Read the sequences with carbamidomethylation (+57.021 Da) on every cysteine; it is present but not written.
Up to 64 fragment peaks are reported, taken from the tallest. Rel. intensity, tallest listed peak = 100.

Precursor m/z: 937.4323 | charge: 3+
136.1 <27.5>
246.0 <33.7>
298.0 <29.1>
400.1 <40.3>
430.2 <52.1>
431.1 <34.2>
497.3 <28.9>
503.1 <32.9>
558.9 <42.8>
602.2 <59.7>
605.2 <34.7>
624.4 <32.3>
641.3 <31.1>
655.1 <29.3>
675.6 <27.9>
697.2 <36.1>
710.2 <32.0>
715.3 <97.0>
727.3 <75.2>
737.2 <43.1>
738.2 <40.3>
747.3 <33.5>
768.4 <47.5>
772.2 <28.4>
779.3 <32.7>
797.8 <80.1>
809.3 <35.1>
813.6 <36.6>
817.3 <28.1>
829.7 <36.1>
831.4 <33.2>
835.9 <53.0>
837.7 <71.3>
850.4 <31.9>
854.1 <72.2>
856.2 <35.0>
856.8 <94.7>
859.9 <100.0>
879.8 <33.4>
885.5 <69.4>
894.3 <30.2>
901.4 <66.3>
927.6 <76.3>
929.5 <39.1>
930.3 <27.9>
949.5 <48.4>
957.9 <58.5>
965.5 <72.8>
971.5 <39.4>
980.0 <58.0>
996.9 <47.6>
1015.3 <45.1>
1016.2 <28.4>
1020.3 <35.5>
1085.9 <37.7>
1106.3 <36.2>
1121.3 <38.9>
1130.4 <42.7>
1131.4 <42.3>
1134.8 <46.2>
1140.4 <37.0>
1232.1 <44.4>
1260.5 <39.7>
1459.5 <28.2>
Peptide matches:
1) EQVSEYCDQVIISEDNGEIGDAIAR [90%]
Precursor error: +1.4 ppm
Explained intensity: 21%
Bonds covered: 9 of 24
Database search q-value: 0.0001
Protein's organism: Trichodesmium erythraeum
Neutral mass: 2809.275 Da
Order not fixed by the main ion series: E1-C7, D8-I11, I12-E14, G17-E18, G20-D21, A22-I23, A24-R25
Fragment matches: 246.0 -> y2 +AR, 430.2 -> y4 +AI, 602.2 -> y6 +GD, 715.3 -> y7 +I, 901.4 -> y9 +GE, 1015.3 -> y10 +N, 1130.4 -> y11 +D, 1459.5 -> y14 +ISE, 957.9 -> y18^2, 497.3 -> b8-H2O^2, 1121.3 -> b9-H2O, 136.1 -> Imm-Y, 1016.2 -> y10 iso1

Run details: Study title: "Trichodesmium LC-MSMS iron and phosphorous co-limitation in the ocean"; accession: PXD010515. The specimen is from Trichodesmium erythraeum IMS101. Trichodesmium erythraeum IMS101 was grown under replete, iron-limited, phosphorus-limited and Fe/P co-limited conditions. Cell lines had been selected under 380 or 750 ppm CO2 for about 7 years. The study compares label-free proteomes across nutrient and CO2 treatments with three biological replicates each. Recorded for this sample: strain: IMS101. Proteins were subjected to digestion with trypsin. MS instrument: Orbitrap Fusion. Expect fragment mass errors of up to 0.5 m/z.